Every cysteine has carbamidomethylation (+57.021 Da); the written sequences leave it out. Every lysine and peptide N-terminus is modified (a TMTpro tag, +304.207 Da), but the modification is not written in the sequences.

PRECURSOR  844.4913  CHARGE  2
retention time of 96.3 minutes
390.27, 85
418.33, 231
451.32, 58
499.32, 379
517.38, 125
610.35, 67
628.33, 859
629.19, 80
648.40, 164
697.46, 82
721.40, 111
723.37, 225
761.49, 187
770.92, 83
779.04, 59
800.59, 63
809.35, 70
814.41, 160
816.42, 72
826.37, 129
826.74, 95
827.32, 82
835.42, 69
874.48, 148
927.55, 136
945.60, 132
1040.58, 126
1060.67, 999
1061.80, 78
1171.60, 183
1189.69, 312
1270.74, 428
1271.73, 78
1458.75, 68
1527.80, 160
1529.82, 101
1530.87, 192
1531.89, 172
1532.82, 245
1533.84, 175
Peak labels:
499.32	y4
628.33	y5 +E
814.41	y7 +AD
927.55	y8 +L
1040.58	y9 +L
1171.60	y10 +M
1270.74	y11 +V
418.33	b1 +I
517.38	b2 +V
648.40	b3 +M
761.49	b4 +L
874.48	b5 +L
945.60	b6 +A
1060.67	b7 +D
1189.69	b8 +E
610.35	y5-H2O
390.27	a1
835.42	parent-H2O(2+)
629.19	y5+i
1061.80	b7+i
1271.73	y11+i
Sequence: IVMLLADEPNIR
Confidence in the match: confident, 99%
Chemical formula: C69[13C]7H131N17[15N]2O21S
Calculated monoisotopic mass: 1686.9663 Da
Share of listed intensity explained: 69%
Organism: Streptomyces formicae
Neutral mass: 1686.968 Da
Order not fixed by the main ion series: P9-R12

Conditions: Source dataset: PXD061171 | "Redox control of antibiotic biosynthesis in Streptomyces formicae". The sample was prepared from Streptomyces formicae. Experimental condition: material: whole-cell biomass; medium: SFM agar; time: 5 days growth. Proteins were proteolysed with trypsin. Which instrument and fragmentation? Orbitrap Eclipse and CID. Low-resolution MS/MS; allow 0.5 m/z on fragment masses.